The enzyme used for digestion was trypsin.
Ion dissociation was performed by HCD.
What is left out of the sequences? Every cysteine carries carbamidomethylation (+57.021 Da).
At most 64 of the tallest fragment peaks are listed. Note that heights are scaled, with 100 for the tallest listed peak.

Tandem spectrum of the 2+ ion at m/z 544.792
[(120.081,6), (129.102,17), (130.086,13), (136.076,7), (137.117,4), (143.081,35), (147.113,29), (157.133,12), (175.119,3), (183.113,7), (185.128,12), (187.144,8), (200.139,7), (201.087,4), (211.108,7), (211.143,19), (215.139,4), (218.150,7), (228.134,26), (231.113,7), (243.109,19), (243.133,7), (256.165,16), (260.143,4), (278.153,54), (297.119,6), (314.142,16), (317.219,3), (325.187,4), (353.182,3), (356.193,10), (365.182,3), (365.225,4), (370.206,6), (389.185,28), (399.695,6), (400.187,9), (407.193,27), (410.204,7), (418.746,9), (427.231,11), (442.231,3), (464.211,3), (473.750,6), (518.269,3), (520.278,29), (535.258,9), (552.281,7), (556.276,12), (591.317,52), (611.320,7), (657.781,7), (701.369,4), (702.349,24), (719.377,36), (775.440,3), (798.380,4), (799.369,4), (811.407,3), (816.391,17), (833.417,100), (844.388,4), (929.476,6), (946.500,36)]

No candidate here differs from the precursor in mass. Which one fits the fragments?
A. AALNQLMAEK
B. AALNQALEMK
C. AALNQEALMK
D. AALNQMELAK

AALNQALEMK (B).

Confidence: high
Peaks accounted for:
- y1-H2O, 129.10
- y1-NH3, 130.09
- b2, 143.08
- y1, 147.11
- int. AL-CO, 157.13
- int. AL, 185.13
- int. LN-CO, 200.14
- int. LE-CO, 215.14
- int. LN, 228.13
- int. NQ, 243.11
- int. LE, 243.13
- b3, 256.17
- y2-H2O, 260.14
- y2, 278.15
- b4-NH3, 353.18
- int. LNQ, 356.19
- b4, 370.21
- y3-H2O, 389.19
- y3, 407.19
- int. ALNQ, 427.23
- int. QALE, 442.23
- y8^2, 473.75
- y4, 520.28
- b6-NH3, 552.28
- y5, 591.32
- y6-H2O, 701.37
- y6-NH3, 702.35
- y6, 719.38
- y7-NH3, 816.39
- y7, 833.42
- y8-NH3, 929.48
- y8, 946.50